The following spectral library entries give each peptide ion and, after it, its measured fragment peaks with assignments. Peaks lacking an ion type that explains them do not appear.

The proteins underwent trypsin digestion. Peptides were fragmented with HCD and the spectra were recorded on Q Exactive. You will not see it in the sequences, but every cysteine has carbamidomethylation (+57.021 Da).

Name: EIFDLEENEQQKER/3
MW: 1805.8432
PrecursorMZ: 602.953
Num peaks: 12
120.08 100 Imm-F
175.12 26 y1
215.14 89 a2
243.13 23 b2
263.10 21 int FD
595.28 34 y9(2+)
651.81 34 y10(2+)
709.34 19 y11(2+)
782.87 18 y12(2+)
931.46 20 y7
1060.49 23 y8
1189.53 28 y9
Est. probability: 99%